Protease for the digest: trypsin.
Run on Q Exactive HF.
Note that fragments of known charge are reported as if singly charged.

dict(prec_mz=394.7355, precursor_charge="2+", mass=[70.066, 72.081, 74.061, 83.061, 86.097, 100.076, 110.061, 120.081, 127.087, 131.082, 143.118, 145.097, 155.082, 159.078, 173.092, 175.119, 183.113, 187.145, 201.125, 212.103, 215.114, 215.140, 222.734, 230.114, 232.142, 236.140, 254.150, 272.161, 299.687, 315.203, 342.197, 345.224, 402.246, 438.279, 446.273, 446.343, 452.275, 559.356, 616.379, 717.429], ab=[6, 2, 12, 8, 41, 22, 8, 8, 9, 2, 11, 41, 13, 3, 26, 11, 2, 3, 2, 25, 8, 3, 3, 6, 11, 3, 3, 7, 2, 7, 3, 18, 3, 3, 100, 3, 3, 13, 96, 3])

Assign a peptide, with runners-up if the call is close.
ATGITLGR 0.99

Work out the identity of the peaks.
y4 446.273, y6 616.379, imm. L/I 86.097, a2 145.097, b2 173.092, b3-H2O 212.103, y3 345.224, b2-H2O 155.082, y5 559.356, imm. T 74.061, y1 175.119, y2 232.142, y2-NH3 215.114, int(TGI) 272.161, b3 230.114, int(TGI-H2O) 254.150, int(IT-CO) 187.145, y7 717.429, int(IT) 215.140, int(TG) 159.078, y6-H2O^2+ 299.687, int(TG-CO) 131.082

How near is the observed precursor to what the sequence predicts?
Since the calculated m/z is 394.7349, the error works out to +1.6 ppm.

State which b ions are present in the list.
b2 and b3.

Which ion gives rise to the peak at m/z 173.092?
The peak at m/z 173.092 comes from b2, that is, the first 2 residues (AT), charge 1+.